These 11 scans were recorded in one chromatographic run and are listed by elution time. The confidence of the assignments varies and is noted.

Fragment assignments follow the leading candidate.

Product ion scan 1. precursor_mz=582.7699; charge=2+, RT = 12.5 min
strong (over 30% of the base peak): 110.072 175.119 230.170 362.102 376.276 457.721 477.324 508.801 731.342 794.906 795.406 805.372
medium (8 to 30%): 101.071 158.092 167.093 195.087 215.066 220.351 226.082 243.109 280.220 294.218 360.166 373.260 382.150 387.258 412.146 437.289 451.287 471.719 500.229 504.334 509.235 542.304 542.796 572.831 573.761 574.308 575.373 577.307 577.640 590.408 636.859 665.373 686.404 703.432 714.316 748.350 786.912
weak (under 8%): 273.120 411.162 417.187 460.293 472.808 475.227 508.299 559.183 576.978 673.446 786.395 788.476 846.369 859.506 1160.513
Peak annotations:
360.166  y3 +HGF
417.187  y4 +G
748.350  b4
805.372  b5 +G
471.719  b6^2 +H
500.229  b7^2 +G
573.761  parent-H2O^2
101.071  Imm-Q
110.072  Imm-H
230.170  intact tag
Sequence: (tmt)-C(cam)QTEGHGF
Confidence: 40%

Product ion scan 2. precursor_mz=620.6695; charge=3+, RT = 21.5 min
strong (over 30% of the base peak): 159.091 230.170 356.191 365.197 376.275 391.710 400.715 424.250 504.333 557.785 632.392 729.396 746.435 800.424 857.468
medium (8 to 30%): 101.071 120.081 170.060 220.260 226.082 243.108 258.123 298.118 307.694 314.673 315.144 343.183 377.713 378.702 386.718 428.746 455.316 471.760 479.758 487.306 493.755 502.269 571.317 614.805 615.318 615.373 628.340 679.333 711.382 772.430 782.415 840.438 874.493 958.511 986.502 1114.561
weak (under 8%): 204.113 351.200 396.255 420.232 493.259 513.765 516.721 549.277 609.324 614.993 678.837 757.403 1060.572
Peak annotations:
376.275  y1 +K(tmt)
504.333  y2 +Q
632.392  y3 +Q
746.435  y4 +N
874.493  y5 +Q
1060.572  y6 +W
424.250  b2 +(tmt)-GH
571.317  b3 +F
628.340  b4 +G
314.673  b4^2
365.197  b5^2 +T
800.424  b6 +A
400.715  b6^2
986.502  b7 +W
493.755  b7^2
1114.561  b8 +Q
557.785  b8^2
614.805  b9^2 +N
678.837  b10^2 +Q
487.306  y2-NH3
857.468  y5-NH3
711.382  b5-H2O
356.191  b5-H2O^2
782.415  b6-H2O
391.710  b6-H2O^2
396.255  a2
772.430  a6
958.511  a7
614.993  parent-NH3^3
243.108  QN internal
258.123  AW internal
315.144  WQ internal
101.071  Imm-Q
120.081  Imm-F
159.091  Imm-W
230.170  intact tag
679.333  b10^2 isotope
Sequence: (tmt)-GHFGTAWQNQQK(tmt)
Confidence: 99%
Elemental formula: C78[13C]8H128N22[15N]2O22
Order not fixed by the main ion series: G1-H2

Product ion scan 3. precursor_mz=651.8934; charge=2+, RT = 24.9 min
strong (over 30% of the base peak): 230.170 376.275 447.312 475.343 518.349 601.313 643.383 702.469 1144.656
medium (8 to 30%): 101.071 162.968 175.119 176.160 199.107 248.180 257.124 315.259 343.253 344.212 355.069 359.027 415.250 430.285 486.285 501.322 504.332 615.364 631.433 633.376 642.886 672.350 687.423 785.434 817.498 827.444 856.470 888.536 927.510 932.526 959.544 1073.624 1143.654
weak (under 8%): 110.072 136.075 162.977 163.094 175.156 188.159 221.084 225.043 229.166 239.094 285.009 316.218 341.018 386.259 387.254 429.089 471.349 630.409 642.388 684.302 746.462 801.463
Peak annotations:
376.275  y1 +K(tmt)
447.312  y2 +A
518.349  y3 +A
631.433  y4 +L
316.218  y4^2
702.469  y5 +A
817.498  y6 +D
888.536  y7 +A
344.212  b1 +(tmt)-N
415.250  b2 +A
486.285  b3 +A
601.313  b4 +D
672.350  b5 +A
785.434  b6 +L
856.470  b7 +A
927.510  b8 +A
430.285  y2-NH3
501.322  y3-NH3
387.254  a2
642.886  parent-H2O^2
643.383  parent-NH3^2
230.170  intact tag
Sequence: (tmt)-NAADALAAK(tmt)
Confidence: 99%
Elemental formula: C51[13C]8H101N13[15N]2O17
From protein: Transketolase (tkt, A0A6P1ZK50)
Residues: 571-579
Organism: Oceanidesulfovibrio marinus
Order not fixed by the main ion series: none

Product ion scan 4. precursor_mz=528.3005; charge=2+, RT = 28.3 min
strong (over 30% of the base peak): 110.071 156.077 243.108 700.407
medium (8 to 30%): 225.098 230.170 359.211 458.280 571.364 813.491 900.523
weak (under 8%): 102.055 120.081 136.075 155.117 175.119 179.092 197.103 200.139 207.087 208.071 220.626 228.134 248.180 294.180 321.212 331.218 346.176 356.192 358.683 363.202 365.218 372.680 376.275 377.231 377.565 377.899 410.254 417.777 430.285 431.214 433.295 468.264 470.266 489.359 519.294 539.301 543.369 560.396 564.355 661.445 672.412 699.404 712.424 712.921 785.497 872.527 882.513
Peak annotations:
156.077  y1 +H
243.108  y2 +S
356.192  y3 +L
359.211  b1 +(tmt)-E
458.280  b2 +V
571.364  b3 +L
700.407  b4 +E
813.491  b5 +L
900.523  b6 +S
225.098  y2-H2O
882.513  b6-H2O
331.218  a1
430.285  a2
543.369  a3
672.412  a4
785.497  a5
872.527  a6
519.294  parent-H2O^2
102.055  Imm-E
110.071  Imm-H
230.170  intact tag
Sequence: (tmt)-EVLELSH
Confidence: 98%
Elemental formula: C44[13C]4H79N10[15N]O15
From protein: Chemotaxis protein CheW (DQK91_14080, A0A6P1ZFH2)
Residues: 28-34
Organism: Oceanidesulfovibrio marinus
Order not fixed by the main ion series: none

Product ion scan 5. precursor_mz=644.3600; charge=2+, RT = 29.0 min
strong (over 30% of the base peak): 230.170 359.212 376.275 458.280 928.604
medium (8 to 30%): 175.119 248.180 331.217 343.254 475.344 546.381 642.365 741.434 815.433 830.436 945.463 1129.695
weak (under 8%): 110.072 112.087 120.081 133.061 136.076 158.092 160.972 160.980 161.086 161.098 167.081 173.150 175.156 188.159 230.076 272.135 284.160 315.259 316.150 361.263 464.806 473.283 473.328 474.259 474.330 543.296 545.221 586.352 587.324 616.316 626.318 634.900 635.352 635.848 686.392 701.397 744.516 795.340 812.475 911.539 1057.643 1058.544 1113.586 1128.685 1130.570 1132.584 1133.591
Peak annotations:
175.119  y1 +R
473.283  y4 +LAN
701.397  y6 +VE
830.436  y7 +E
945.463  y8 +N(deam)
343.254  b1 +(tmt)-L
458.280  b2 +N(deam)
587.324  b3 +E
686.392  b4 +V
815.433  b5 +E
158.092  y1-NH3
272.135  y2-NH3
315.259  a1
635.352  parent-H2O^2
635.848  parent-NH3^2
112.087  Imm-R-NH3
230.170  intact tag
Sequence: (tmt)-LN(deam)EVELANR
Confidence: 99%
Elemental formula: C52[13C]4H95N14[15N]O19
Order not fixed by the main ion series: L6-N8

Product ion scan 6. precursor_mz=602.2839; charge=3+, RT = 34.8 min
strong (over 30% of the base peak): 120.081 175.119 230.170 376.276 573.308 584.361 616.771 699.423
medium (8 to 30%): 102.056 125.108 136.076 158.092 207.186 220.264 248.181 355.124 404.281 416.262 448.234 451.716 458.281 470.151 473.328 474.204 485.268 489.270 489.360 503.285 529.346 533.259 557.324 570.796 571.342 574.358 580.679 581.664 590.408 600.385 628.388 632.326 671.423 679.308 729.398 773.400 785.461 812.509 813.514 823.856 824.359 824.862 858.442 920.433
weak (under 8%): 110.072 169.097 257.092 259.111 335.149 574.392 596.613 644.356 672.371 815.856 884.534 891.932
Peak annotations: no assignments
Sequence: no confident match

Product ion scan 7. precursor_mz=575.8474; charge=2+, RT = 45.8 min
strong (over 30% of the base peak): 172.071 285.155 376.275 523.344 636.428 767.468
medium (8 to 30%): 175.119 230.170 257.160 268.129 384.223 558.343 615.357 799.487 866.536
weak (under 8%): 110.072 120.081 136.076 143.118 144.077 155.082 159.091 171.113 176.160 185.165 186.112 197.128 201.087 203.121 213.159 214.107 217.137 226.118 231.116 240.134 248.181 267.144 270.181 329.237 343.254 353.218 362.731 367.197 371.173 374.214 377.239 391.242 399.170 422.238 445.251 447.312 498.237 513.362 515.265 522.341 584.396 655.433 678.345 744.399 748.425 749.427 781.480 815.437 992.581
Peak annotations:
376.275  y1 +K(tmt)
523.344  y2 +F
636.428  y3 +I
767.468  y4 +M
866.536  y5 +V
172.071  b2 +NG
285.155  b3 +L
384.223  b4 +V
515.265  b5 +M
267.144  b3-H2O
268.129  b3-NH3
367.197  b4-NH3
498.237  b5-NH3
144.077  a2
257.160  a3
143.118  GL-CO internal
171.113  GL internal
185.165  LV-CO internal
203.121  VM-CO internal
213.159  LV internal
231.116  VM internal
270.181  GLV internal
120.081  Imm-F
230.170  intact tag
Sequence: NGLVMIFK(tmt)
Confidence: 99%
Elemental formula: C51[13C]4H92N11[15N]O12S
From protein: Large ribosomal subunit protein uL3 (rplC, A0A6P1ZDV1)
Residues: 199-206
Organism: Oceanidesulfovibrio marinus
Order not fixed by the main ion series: N1-G2

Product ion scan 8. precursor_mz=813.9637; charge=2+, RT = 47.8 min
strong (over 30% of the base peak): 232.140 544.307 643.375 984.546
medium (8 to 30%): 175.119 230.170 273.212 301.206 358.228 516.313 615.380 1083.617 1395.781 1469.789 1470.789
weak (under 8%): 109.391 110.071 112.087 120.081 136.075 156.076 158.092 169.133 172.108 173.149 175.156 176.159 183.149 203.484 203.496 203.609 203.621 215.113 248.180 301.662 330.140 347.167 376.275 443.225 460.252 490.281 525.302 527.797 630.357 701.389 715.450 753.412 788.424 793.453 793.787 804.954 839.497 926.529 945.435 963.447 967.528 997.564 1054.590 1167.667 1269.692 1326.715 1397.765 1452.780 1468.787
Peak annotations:
175.119  y1 +R
232.140  y2 +G
347.167  y3 +D
460.252  y4 +L
630.357  y6 +GI
701.389  y7 +A
788.424  y8 +S
984.546  y10 +PV
1083.617  y11 +V
1269.692  y12 +W
1326.715  y13 +G
301.206  b1 +(tmt)-A
358.228  b2 +G
544.307  b3 +W
643.375  b4 +V
839.497  b6 +PV
926.529  b7 +S
997.564  b8 +A
1054.590  b9 +G
1167.667  b10 +I
1395.781  b12 +LD
158.092  y1-NH3
215.113  y2-NH3
330.140  y3-NH3
443.225  y4-NH3
967.528  y10-NH3
273.212  a1
516.313  a3
615.380  a4
804.954  parent-H2O^2
525.302  PVSAGI internal
112.087  Imm-R-NH3
230.170  intact tag
Sequence: (tmt)-AGWVPVSAGILDGR
Confidence: 99%
Elemental formula: C71[13C]4H120N19[15N]O20
From protein: Protease (DQK91_14170, A0A6P1ZHW7)
Residues: 109-122
Organism: Oceanidesulfovibrio marinus
Order not fixed by the main ion series: P5-V6

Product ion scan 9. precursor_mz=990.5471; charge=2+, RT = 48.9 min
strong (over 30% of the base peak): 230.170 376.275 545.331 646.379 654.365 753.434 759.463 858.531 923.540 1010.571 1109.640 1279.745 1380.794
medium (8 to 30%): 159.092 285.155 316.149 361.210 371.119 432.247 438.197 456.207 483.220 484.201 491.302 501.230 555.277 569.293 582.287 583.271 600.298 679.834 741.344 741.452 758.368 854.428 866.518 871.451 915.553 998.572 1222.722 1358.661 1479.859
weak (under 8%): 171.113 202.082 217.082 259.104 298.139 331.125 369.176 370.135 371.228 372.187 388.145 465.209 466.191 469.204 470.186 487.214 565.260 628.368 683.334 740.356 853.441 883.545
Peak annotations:
376.275  y1 +K(tmt)
491.302  y2 +D
654.365  y3 +Y
753.434  y4 +V
866.518  y5 +L
923.540  y6 +G
1010.571  y7 +S
1109.640  y8 +V
1222.722  y9 +L
1279.745  y10 +G
1380.794  y11 +T
1479.859  y12 +V
171.113  b2 +LG
285.155  b3 +N
372.187  b4 +S
501.230  b5 +E
600.298  b6 +V
758.368  b8 +TG
871.451  b9 +L
483.220  b5-H2O
484.201  b5-NH3
582.287  b6-H2O
583.271  b6-NH3
683.334  b7-H2O
740.356  b8-H2O
741.344  b8-NH3
853.441  b9-H2O
854.428  b9-NH3
202.082  NS internal
217.082  SE internal
259.104  GNS internal
298.139  SEV-H2O internal
316.149  SEV internal
331.125  NSE internal
371.228  VTGL internal
388.145  GNSE internal
230.170  intact tag
Sequence: LGNSEVTGLVSGLVYDK(tmt)
Confidence: 99%
Elemental formula: C85[13C]4H147N20[15N]O29
From protein: DNA gyrase subunit B (gyrB, A0A6P1ZNB8)
Residues: 340-356
Organism: Oceanidesulfovibrio marinus
Order not fixed by the main ion series: L1-G2

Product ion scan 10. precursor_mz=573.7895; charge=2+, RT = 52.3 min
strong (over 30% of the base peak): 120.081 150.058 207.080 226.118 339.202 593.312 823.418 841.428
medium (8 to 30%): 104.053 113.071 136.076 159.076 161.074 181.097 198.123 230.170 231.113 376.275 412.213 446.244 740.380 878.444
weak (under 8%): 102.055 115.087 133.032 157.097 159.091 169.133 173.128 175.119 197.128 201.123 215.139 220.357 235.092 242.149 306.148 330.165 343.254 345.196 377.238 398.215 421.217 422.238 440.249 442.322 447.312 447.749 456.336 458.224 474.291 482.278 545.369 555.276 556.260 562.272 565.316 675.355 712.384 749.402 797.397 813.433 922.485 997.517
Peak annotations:
150.058  y1 +M
207.080  y2 +G
306.148  y3 +V
345.196  b1 +(tmt)-D
446.244  b2 +T
593.312  b3 +F
740.380  b4 +F
841.428  b5 +T
997.517  b7 +VG
823.418  b5-H2O
922.485  b6-H2O
565.316  a3
712.384  a4
813.433  a5
104.053  Imm-M
120.081  Imm-F
230.170  intact tag
Sequence: (tmt)-DTFFTVGM
Confidence: 99%
Elemental formula: C50[13C]4H80N9[15N]O15S
From protein: Glycosyltransferase family 2 protein (E8L03_15695, A0ABX6NI75)
Residues: 129-136
Organism: Oceanidesulfovibrio marinus
Order not fixed by the main ion series: none

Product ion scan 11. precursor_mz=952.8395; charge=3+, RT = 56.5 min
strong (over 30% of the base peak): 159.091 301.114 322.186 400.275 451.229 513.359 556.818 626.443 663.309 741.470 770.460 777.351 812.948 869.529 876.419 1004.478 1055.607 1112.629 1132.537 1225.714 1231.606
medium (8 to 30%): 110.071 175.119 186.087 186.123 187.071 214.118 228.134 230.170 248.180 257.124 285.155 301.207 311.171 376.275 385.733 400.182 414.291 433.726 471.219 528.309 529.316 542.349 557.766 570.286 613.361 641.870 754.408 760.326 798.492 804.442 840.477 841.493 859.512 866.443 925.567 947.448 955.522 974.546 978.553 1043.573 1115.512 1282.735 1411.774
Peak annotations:
175.119  y1 +R
322.186  y2 +F
451.229  y3 +E
663.309  y5 +PD
777.351  y6 +N
876.419  y7 +V
947.448  y8 +A
1004.478  y9 +G
1132.537  y10 +Q
1231.606  y11 +V
301.207  b1 +(tmt)-A
400.275  b2 +V
513.359  b3 +L
626.443  b4 +I
741.470  b5 +N(deam)
798.492  b6 +G
869.529  b7 +A
1055.607  b8 +W
1112.629  b9 +G
1225.714  b10 +L
1282.735  b11 +G
1411.774  b12 +E
760.326  y6-NH3
557.766  y10-H2O^2
186.087  QG internal
186.123  NV-CO internal
187.071  GE internal
214.118  NV internal
228.134  VQ internal
257.124  QGA internal
285.155  VQG internal
301.114  GEN internal
311.171  VNP internal
400.182  GENV internal
159.091  Imm-W
230.170  intact tag
Sequence: (tmt)-AVLIN(deam)GAWGLGENVVQGAVNPDEFR at M+1
Confidence: 90%
Elemental formula: C125[13C]4H200N33[15N]O39
Order not fixed by the main ion series: N13-V14, P21-D22

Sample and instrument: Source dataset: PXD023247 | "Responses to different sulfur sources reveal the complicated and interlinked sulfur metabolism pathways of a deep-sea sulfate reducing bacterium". The sample was sourced from Oceanidesulfovibrio marinus. Experimental condition: run type: fraction series; strain: CS1; material: cells. The sample was digested using trypsin. Instrument = Q Exactive Plus; fragmentation = HCD.